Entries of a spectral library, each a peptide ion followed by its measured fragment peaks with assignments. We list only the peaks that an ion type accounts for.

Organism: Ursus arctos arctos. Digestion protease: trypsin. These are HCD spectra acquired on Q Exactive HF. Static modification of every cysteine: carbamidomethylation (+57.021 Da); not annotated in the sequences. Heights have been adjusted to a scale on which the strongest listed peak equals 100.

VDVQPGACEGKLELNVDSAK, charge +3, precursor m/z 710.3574
147.113 = 12 (y1+); 155.081 = 4 (PG internal); 187.108 = 18 (a2+); 215.103 = 35 (b2+); 218.150 = 7 (y2+);
226.118 = 6 (QP internal); 228.134 = 23 (VQ internal); 286.176 = 5 (a3+); 290.080 = 3 (CE internal); 305.182 = 18 (y3+);
314.171 = 16 (b3+); 343.161 = 7 (DVQ internal); 386.148 = 6 (PGAC internal); 420.209 = 13 (y4+); 442.228 = 5 (b4+);
515.192 = 8 (PGACE internal); 519.280 = 5 (y5+); 587.328 = 3 (y11++); 633.321 = 11 (y6+); 692.336 = 3 (b13++);
731.865 = 8 (y13++); 746.404 = 11 (y7+); 767.383 = 6 (y14++); 795.894 = 12 (y15++); 835.416 = 7 (y16-H2O++);
835.913 = 8 (y16-NH3++); 844.421 = 100 (y16++); 875.450 = 15 (y8+); 899.447 = 9 (y17-H2O++); 899.940 = 21 (y17-NH3++);
988.533 = 16 (y9+); 1116.634 = 4 (y10+); 1173.650 = 13 (y11+); 1302.697 = 5 (y12+); 1383.660 = 7 (b13+);
1687.848 = 4 (y16+)
Match confidence: 99%

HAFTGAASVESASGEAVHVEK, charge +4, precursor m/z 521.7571
145.061 = 9 (SG internal); 147.113 = 23 (y1+); 159.077 = 34 (TG internal); 159.113 = 61 (SV-CO internal); 181.108 = 17 (a2+);
187.071 = 15 (GE internal); 187.107 = 21 (SV internal); 199.072 = 26 (ES-H2O internal); 201.123 = 20 (VE-CO internal); 209.104 = 53 (b2+);
209.139 = 16 (VH-CO internal); 217.082 = 11 (ES internal); 229.119 = 15 (VE internal); 237.135 = 33 (VH internal); 258.145 = 19 (y2-H2O+);
274.103 = 14 (SGE internal); 276.156 = 22 (y2+); 308.173 = 14 (AVH internal); 338.161 = 25 (b3-H2O+); 345.141 = 12 (ASGE internal);
356.172 = 13 (b3+); 363.172 = 21 (b8-H2O++); 372.177 = 9 (b8++); 375.224 = 30 (y3+); 407.240 = 9 (AVHV internal);
434.729 = 11 (y8++); 439.208 = 12 (b4-H2O+); 457.219 = 9 (b4+); 478.246 = 32 (y9++); 496.230 = 15 (b5-H2O+);
512.284 = 81 (y4+); 514.240 = 57 (b5+); 557.283 = 36 (y11++); 567.265 = 16 (b6-H2O+); 585.278 = 100 (b6+);
611.357 = 27 (y5+); 612.797 = 10 (y12-H2O++); 628.323 = 13 (a7+); 638.300 = 11 (b7-H2O+); 656.315 = 52 (b7+);
682.388 = 54 (y6+); 725.336 = 87 (b8-H2O+); 743.348 = 36 (b8+); 811.429 = 19 (y7+); 868.456 = 51 (y8+);
955.485 = 69 (y9+); 1026.520 = 17 (y10+); 1113.552 = 17 (y11+)
Match confidence: 99%

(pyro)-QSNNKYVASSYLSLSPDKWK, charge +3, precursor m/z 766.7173
159.092 = 8 (imm W); 173.129 = 18 (LS-CO internal); 201.124 = 17 (LS internal); 333.191 = 15 (y2+); 341.183 = 31 (PDK internal);
380.703 = 8 (y6++); 428.214 = 17 (SPDK internal); 444.714 = 12 (b8++); 461.288 = 22 (y3+); 527.262 = 14 (a5+);
538.226 = 11 (b5-NH3+); 555.257 = 8 (b5+); 673.368 = 65 (y5+); 700.300 = 9 (b6-H2O+); 718.315 = 26 (b6+);
741.388 = 8 (y13++); 760.401 = 68 (y6+); 800.354 = 9 (b7-NH3+); 817.383 = 38 (b7+); 871.399 = 8 (b8-NH3+);
873.484 = 33 (y7+); 888.415 = 17 (b8+); 957.438 = 12 (b9-H2O+); 960.515 = 100 (y8+); 975.444 = 9 (b9+);
1044.473 = 32 (b10-H2O+); 1062.490 = 19 (b10+); 1073.603 = 35 (y9+); 1207.533 = 8 (b11-H2O+); 1208.531 = 11 (b11-NH3+);
1225.545 = 19 (b11+); 1236.663 = 10 (y10+); 1407.662 = 9 (b13-H2O+)
Match confidence: 99%

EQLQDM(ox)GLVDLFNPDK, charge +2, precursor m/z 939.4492
129.103 = 19 (y1-H2O+); 130.087 = 8 (y1-NH3+); 147.113 = 20 (y1+); 212.103 = 9 (NP internal); 213.087 = 10 (PD internal);
240.098 = 52 (b2-H2O+); 241.081 = 11 (b2-NH3+); 242.150 = 23 (QL internal); 244.093 = 10 (QD internal); 258.109 = 56 (b2+);
262.142 = 14 (y2+); 341.182 = 10 (y3-H2O+); 353.182 = 33 (b3-H2O+); 357.177 = 15 (LQD internal); 359.193 = 100 (y3+);
370.210 = 8 (QLQ internal); 371.192 = 13 (b3+); 456.209 = 16 (y4-NH3+); 473.236 = 49 (y4+); 596.266 = 19 (b5-H2O+);
620.305 = 30 (y5+); 733.390 = 36 (y6+); 743.301 = 7 (b6-H2O+); 745.355 = 9 (y13-H2O++); 800.323 = 14 (b7-H2O+);
848.416 = 54 (y7+); 913.415 = 7 (b8-H2O+); 947.484 = 46 (y8+); 1060.565 = 11 (y9+); 1117.590 = 47 (y10+);
1200.622 = 19 (y11-CH4SO+); 1264.624 = 18 (y11+); 1315.656 = 34 (y12-CH4SO+); 1379.650 = 34 (y12+); 1443.718 = 9 (y13-CH4SO+);
1490.696 = 11 (y13-NH3+); 1507.718 = 8 (y13+); 1556.796 = 8 (y14-CH4SO+)
Match confidence: 99%

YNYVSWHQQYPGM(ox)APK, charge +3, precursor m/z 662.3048
147.112 = 15 (y1+); 159.092 = 10 (imm W); 226.155 = 17 (y2-H2O+); 235.144 = 15 (YV-CO internal); 244.165 = 72 (y2+);
250.118 = 27 (a2+); 261.087 = 36 (b2-NH3+); 263.139 = 8 (YV internal); 266.125 = 14 (HQ internal); 278.114 = 100 (b2+);
302.116 = 12 (PGM(ox) internal); 315.202 = 18 (y3+); 324.144 = 10 (WH internal); 373.153 = 13 (PGM(ox)A internal); 394.181 = 7 (HQQ internal);
411.177 = 17 (SWH internal); 424.149 = 6 (b3-NH3+); 441.176 = 18 (b3+); 519.258 = 7 (y5+); 539.236 = 10 (SWHQ internal);
552.314 = 45 (y6-CH4SO+); 554.781 = 22 (y10-CH4SO++); 557.245 = 11 (HQQY internal); 586.780 = 34 (y10++); 616.313 = 70 (y6+);
691.337 = 14 (y12-CH4SO++); 715.381 = 14 (y7-CH4SO+); 723.334 = 22 (y12++); 740.871 = 10 (y13-CH4SO++); 772.867 = 11 (y13++);
779.377 = 22 (y7+); 822.402 = 13 (y14-CH4SO++); 843.433 = 8 (y8-CH4SO+); 854.403 = 14 (y14++); 890.412 = 11 (y8-NH3+);
907.432 = 15 (y8+); 911.419 = 8 (y15++); 971.495 = 14 (y9-CH4SO+); 1018.471 = 12 (y9-NH3+); 1035.492 = 20 (y9+);
1108.555 = 13 (y10-CH4SO+); 1172.549 = 16 (y10+)
Match confidence: 99%

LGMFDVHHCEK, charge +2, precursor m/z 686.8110
104.053 = 100 (imm M); 110.072 = 23 (imm H); 120.081 = 25 (imm F); 129.103 = 33 (y1-H2O+); 130.086 = 20 (y1-NH3+);
133.043 = 11 (imm C(cam)); 147.113 = 28 (y1+); 171.113 = 22 (b2+); 258.144 = 10 (y2-H2O+); 302.154 = 20 (b3+);
394.143 = 13 (MFD internal); 405.191 = 13 (y6++); 436.187 = 46 (y3+); 451.163 = 10 (GMFD internal); 462.704 = 10 (y7++);
536.239 = 33 (y8++); 555.234 = 11 (y4-H2O+); 573.246 = 80 (y4+); 601.759 = 20 (y9++); 630.270 = 53 (y10++);
710.305 = 66 (y5+); 800.379 = 12 (b7+); 809.376 = 41 (y6+); 924.401 = 59 (y7+); 1071.470 = 51 (y8+);
1202.511 = 11 (y9+); 1259.526 = 16 (y10+)
Match confidence: 99%